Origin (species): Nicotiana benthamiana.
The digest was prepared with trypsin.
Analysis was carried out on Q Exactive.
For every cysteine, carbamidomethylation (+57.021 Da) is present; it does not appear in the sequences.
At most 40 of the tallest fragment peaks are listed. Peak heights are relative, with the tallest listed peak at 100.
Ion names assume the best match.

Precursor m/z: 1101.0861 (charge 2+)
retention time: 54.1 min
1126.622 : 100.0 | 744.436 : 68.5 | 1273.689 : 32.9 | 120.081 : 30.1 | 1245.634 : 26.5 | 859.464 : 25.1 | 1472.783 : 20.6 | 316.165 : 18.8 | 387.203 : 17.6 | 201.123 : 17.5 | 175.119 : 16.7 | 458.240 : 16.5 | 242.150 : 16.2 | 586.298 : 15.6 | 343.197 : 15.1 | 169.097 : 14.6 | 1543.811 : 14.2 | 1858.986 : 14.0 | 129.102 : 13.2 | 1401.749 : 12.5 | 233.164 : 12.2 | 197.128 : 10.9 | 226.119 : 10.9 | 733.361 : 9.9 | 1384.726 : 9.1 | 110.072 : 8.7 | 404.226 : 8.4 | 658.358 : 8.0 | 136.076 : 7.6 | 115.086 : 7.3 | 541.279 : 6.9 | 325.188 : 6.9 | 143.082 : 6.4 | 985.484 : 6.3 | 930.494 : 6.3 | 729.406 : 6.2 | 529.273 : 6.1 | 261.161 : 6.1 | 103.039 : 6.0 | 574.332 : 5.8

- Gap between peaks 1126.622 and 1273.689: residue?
  The step is 147.067; phenylalanine (F) has residue mass 147.068 and matches it.

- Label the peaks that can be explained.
  a2+ (115.086), imm(F) (120.081), b2+ (143.082), internal-PA (169.097), y1+ (175.119), internal-VT (201.123), b3+ (242.150), internal-PAF (316.165), b4-H2O+ (325.188), b4+ (343.197), y4-NH3+ (387.203), y4+ (404.226), internal-PAFAA (458.240), y6+ (574.332), internal-PAFAAQ (586.298), b7+ (658.358), y8+ (744.436), y9+ (859.464), y12+ (1126.622), y13+ (1273.689), y14-NH3+ (1384.726), y14+ (1401.749), y15+ (1472.783), y16+ (1543.811), y19+ (1858.986)

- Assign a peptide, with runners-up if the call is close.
  1. AAVTPAFAAQFPGLN(deam)GLGLSAAR: almost certain, 99%

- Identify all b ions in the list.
  b2, b3, b4 and b7.